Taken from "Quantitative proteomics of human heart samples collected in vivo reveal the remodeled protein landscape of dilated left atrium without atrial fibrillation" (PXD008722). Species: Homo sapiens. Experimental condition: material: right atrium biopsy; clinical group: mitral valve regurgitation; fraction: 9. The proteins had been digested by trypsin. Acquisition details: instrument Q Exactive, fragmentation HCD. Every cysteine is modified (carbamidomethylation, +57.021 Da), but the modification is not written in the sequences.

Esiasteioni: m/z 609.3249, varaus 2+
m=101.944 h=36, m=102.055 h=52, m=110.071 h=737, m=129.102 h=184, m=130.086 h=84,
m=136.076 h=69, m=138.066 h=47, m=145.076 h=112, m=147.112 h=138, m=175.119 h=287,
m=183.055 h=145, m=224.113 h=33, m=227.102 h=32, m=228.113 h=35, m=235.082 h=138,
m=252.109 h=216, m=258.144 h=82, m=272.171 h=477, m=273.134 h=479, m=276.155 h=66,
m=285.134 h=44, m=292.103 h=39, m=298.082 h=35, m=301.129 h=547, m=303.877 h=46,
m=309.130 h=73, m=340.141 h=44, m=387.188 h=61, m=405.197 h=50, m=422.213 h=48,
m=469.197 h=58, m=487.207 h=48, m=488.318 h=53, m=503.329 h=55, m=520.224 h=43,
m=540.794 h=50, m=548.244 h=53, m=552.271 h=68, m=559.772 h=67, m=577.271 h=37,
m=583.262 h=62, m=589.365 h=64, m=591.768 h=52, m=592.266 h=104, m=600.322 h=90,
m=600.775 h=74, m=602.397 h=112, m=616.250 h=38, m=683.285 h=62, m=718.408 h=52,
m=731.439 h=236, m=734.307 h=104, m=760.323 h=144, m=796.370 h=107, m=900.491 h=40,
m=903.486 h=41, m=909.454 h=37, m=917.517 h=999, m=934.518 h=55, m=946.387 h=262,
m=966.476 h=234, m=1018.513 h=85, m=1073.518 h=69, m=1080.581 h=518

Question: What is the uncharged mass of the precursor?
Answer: 1216.635 Da, obtained as 2 × (m/z − 1.00728).

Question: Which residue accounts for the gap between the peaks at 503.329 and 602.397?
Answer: Subtraction gives 99.068, which matches the residue mass of valine (V) (99.068).

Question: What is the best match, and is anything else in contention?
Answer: {"HYWEVTVKR": "99%"}

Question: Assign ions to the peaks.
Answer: immonium E (102.055), immonium H (110.071), immonium Y (136.076), y1 (175.119), a2 (273.134), b2 (301.129), b3-H2O (469.197), b3 (487.207), y4 (503.329), y8++ (540.794), prec-H2O++ (600.322), y5 (602.397), b4 (616.250), y6 (731.439), y7-NH3 (900.491), y7 (917.517), y8 (1080.581)

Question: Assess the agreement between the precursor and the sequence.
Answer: The calculated m/z equals 609.3249; accordingly, the error equals 0.0 ppm.

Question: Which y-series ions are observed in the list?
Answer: y1, y4, y5, y6, y7 and y8.

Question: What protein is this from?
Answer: SPRY domain-containing protein 4 (SPRYD4, Q8WW59), residues 88 to 96.